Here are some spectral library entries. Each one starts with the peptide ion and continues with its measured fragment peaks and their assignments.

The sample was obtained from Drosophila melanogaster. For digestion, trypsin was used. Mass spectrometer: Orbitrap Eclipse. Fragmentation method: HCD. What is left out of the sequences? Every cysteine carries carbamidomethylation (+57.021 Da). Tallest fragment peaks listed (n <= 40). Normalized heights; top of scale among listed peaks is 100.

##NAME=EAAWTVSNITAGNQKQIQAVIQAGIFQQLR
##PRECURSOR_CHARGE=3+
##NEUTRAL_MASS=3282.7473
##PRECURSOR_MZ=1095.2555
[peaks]
- 1173.672/100.0 y10
- 1060.588/93.3 y9
- 861.492/80.6 y7
- 932.530/66.5 y8
- 1471.836/53.4 y13
- 1272.741/49.5 y11
- 1343.778/46.6 y12
- 691.388/38.6 y5
- 159.091/32.9 immonium W
- 1584.920/26.5 y14
- 1414.284/26.1 y26++ isotope
- 1712.980/23.7 y15
- 272.124/21.8 b3
- 1313.722/21.1 y24++
- 541.241/19.3 b5-H2O
- 1156.640/18.9 y21++
- 640.308/16.2 b6-H2O
- 1043.559/14.9 y9-NH3
- 544.319/13.8 y4
- 454.229/13.6
- 175.118/13.2 y1
- 201.086/13.0 b2
- 559.250/11.9 b5
- 1413.778/10.7 y26++
- 1363.255/10.6 y25++
- 430.208/10.5 a4
- 412.197/10.5
- 416.261/10.4 y3
- 523.229/10.2
- 804.472/10.2 y6
- 1139.617/10.0
- 1454.803/9.9 y13-NH3
- 258.123/9.8 int. AW
- 242.149/9.8 int. QI
- 458.203/9.7 b4
- 622.298/9.4
- 1305.214/9.2 y24-NH3++
- 841.452/9.2
- 972.474/8.9 b9
- 954.467/8.8 b9-H2O
END
ID confidence: confident

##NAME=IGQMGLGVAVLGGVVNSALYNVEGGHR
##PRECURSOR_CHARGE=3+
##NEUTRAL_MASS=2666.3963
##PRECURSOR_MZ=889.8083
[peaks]
- 931.438/100.0 y8
- 1316.631/75.7 y12
- 1044.521/64.8 y9
- 299.172/56.1 b3
- 1629.813/46.2 y16 isotope
- 1415.700/45.3 y13
- 1046.821/45.3
- 1202.585/35.8 y11
- 930.447/34.6
- 768.375/34.4 y7
- 957.003/33.7
- 1628.815/33.4 y16
- 1115.559/32.3 y10
- 1001.893/32.2
- 262.119/30.9
- 917.520/30.8
- 426.220/30.6 y4
- 175.119/29.9 y1
- 977.793/29.7
- 871.949/27.8
- 1046.560/26.2
- 1742.895/25.6 y17 isotope
- 1010.307/24.2
- 327.202/23.2 int. GLGV
- 217.097/22.8
- 555.262/21.6 y5
- 926.511/21.5 b10
- 1010.060/21.4
- 1300.626/21.4
- 228.134/20.3 int. GLG
- 367.153/20.3
- 181.615/20.3
- 654.332/20.2 y6
- 1025.242/19.7
- 1252.705/19.5 b14
- 1741.895/19.3 y17
- 171.113/19.2 b2
- 201.087/19.1
- 886.673/17.9
- 1571.787/17.6 y15
END
ID confidence: confident